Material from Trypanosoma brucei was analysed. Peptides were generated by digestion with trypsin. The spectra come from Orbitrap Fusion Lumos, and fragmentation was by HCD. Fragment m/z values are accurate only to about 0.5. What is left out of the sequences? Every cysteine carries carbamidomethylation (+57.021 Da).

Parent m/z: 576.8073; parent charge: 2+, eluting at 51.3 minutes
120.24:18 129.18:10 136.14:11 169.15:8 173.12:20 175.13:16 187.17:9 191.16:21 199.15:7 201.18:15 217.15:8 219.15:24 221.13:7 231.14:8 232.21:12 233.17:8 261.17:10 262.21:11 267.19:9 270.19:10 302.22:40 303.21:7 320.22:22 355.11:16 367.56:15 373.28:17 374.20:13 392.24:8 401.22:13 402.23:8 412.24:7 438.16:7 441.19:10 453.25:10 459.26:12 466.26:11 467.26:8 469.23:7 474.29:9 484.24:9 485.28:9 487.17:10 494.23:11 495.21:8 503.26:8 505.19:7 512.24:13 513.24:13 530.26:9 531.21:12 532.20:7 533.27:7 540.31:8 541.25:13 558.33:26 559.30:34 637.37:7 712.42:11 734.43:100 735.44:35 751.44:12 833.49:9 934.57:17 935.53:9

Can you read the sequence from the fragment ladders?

For the precursor at m/z 576.8073 in charge state 2+, the neutral mass is 1151.600 Da.

For the y series, read from the C-terminus and start from water plus a proton (19.018):
y1 175.13: +156.11 = R
y2 232.21: +57.08 = G
y4 474.29: +242.08 = possibly E + L/I, or K/Q + N
y5 637.37: +163.08 = Y
y6 734.43: +97.06 = P
y7 833.49: +99.06 = V
y8 934.57: +101.08 = T
Going from the last y ion to the whole peptide (MH+): 218.04 = possibly A + F, or A + M(+15.99), or M + S

b ions: N-terminus first, starting mass one proton (1.007):
b2 219.15: +218.14 = possibly A + F, or A + M(+15.99), or M + S
b3 320.22: +101.07 = T

Result: <gap 218.14>TVPY<gap 242.08>GR, incomplete where a mass is shown.

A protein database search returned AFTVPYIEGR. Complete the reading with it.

AF weighs 218.106, for the gap of 218.14.
IE weighs 242.127, for the gap of 242.08.
The peptide's calculated mass is 1151.598 Da.

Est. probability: 0.99
Ion assignments:
y6: 734.43
b3-H2O: 302.22
y6 iso1: 735.44
b2: 219.15
b3: 320.22
a2: 191.16
immonium F: 120.24
y8: 934.57
y1: 175.13
b2-H2O: 201.18
b4-H2O: 401.22
y2: 232.21
immonium Y: 136.14
y4: 474.29
y8 iso1: 935.53
y7: 833.49
y5: 637.37